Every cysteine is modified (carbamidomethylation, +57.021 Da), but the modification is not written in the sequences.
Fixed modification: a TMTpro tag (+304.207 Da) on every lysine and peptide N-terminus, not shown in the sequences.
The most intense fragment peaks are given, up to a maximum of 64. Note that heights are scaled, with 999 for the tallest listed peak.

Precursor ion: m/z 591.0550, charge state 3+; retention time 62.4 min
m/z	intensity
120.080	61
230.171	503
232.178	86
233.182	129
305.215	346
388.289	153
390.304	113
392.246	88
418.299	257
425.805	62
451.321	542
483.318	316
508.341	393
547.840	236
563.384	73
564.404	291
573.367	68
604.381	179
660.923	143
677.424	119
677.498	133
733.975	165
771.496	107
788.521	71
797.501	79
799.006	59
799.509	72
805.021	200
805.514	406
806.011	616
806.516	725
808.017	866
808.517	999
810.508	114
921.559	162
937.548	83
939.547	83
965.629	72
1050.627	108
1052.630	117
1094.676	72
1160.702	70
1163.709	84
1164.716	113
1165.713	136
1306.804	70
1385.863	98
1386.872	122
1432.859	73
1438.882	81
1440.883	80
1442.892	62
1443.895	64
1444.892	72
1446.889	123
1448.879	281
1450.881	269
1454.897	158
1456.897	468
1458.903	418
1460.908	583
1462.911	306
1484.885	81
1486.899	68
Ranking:
  LKDELLK (secure)
Chemical formula: C63[13C]21H146N12[15N]6O21
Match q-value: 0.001
Organism: Homo sapiens
Explained peaks: 451.321 y1, 305.215 cleaved tag, 483.318 b3²⁺, 564.404 y2, 418.299 b1, 547.840 b4²⁺, 604.381 b5²⁺, 921.559 y5, 660.923 b6²⁺, 390.304 a1, 965.629 b3, 1094.676 b4, 788.521 y4-H2O, 425.805 b2²⁺

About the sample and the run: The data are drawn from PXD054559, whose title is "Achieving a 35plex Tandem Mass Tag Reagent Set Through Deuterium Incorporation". Sample organism: Homo sapiens. Sample details: material: cells. Digestion of the proteins employed trypsin. The peptide ions were fragmented by HCD.